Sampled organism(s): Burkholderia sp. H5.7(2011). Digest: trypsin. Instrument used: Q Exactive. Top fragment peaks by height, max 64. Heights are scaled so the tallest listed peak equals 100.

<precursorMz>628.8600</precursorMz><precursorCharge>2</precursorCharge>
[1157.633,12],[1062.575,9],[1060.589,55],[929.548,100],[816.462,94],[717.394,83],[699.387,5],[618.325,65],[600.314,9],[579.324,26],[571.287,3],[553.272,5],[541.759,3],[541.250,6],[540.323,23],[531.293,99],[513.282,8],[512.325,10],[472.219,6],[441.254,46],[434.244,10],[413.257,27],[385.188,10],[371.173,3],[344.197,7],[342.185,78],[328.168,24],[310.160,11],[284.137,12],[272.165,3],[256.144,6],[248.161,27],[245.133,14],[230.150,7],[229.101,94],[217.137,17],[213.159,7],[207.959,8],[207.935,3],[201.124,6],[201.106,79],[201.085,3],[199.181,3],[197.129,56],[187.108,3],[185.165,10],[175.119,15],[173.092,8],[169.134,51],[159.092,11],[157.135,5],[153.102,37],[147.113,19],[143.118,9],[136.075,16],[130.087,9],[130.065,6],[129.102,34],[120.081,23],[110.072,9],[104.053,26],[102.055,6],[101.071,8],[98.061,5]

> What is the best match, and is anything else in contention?
#1 VPMLVVSPWTK: 0.99

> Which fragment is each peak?
  104.053 immonium M
  129.102 y1-H2O
  130.087 y1-NH3
  147.113 y1
  159.092 immonium W
  169.134 a2
  185.165 LV-CO internal
  187.108 VS internal
  197.129 b2
  201.106 PM-CO internal
  213.159 LV internal
  217.137 ML-CO internal
  229.101 PM internal
  230.150 y2-H2O
  245.133 ML internal
  248.161 y2
  256.144 PW-CO internal
  284.137 PW internal
  310.160 b3-H2O
  328.168 b3
  342.185 PML internal
  371.173 SPW internal
  385.188 PWT internal
  413.257 a4
  434.244 y3
  441.254 b4
  472.219 SPWT internal
  512.325 a5
  513.282 y4-H2O
  531.293 y4
  540.323 b5
  579.324 y10^2
  600.314 y5-H2O
  618.325 y5
  699.387 y6-H2O
  717.394 y6
  816.462 y7
  929.548 y8
  1060.589 y9
  1157.633 y10

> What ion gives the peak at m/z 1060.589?
The peak at m/z 1060.589 is y9: the last 9 residues (MLVVSPWTK), charge 1+.

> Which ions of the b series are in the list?
b2, b3, b4 and b5.

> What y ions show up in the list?
y1, y2, y3, y4, y5, y6, y7, y8, y9 and y10.

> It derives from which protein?
phospholipase C (WT26_09160, A0A1B4PQJ5, Burkholderia cepacia), residues 397 to 407 (not unique: other genes encoding it, 23).